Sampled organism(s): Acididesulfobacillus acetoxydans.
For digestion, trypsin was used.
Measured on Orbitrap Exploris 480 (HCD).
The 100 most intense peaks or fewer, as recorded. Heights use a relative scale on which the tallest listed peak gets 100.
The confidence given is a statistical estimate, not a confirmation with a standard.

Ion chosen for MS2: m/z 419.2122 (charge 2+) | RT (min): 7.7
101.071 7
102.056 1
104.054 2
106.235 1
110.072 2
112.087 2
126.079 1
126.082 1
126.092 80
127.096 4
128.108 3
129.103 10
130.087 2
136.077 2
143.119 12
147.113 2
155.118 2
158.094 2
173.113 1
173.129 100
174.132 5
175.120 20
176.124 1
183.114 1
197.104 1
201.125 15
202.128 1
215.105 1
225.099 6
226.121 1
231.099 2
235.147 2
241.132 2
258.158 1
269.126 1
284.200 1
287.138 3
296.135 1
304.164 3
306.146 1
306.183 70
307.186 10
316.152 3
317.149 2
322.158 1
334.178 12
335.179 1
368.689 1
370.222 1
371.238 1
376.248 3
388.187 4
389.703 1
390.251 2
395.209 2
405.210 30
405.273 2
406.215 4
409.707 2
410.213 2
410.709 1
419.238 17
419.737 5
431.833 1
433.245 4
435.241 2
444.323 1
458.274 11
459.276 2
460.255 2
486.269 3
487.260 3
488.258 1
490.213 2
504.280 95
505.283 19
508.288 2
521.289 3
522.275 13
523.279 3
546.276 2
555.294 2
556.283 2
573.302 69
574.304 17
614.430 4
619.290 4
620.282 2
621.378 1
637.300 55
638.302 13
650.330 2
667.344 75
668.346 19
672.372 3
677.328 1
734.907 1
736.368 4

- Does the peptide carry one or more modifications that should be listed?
  Yes, record oxidation on M6.

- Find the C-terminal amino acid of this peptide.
  Arginine, R.

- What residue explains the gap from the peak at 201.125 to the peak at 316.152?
  Here the gap is 115.027, a match for aspartate (D) with its residue mass of 115.027.

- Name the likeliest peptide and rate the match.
  1) TVDSLM(ox)R - 99%

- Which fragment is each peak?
  104.054 immonium M; 112.087 immonium R-NH3; 158.094 y1-NH3; 173.129 a2; 174.132 a2 13C; 175.120 y1; 176.124 y1 13C; 183.114 b2-H2O; 201.125 b2; 202.128 b2 13C; 258.158 y2-CH4SO; 316.152 b3; 322.158 y2; 368.689 y6++; 435.241 y3; 458.274 y4-CH4SO; 459.276 y4-CH4SO 13C; 522.275 y4; 523.279 y4 13C; 573.302 y5-CH4SO; 574.304 y5-CH4SO 13C; 619.290 y5-H2O; 637.300 y5; 638.302 y5 13C; 672.372 y6-CH4SO; 736.368 y6
Probably mixed in: SHAVLLAK [z=2] - 147.113 y1; 225.099 b2; 296.135 b3; 395.209 b4; 444.323 y4; 508.288 b5; 614.430 y6; 621.378 b6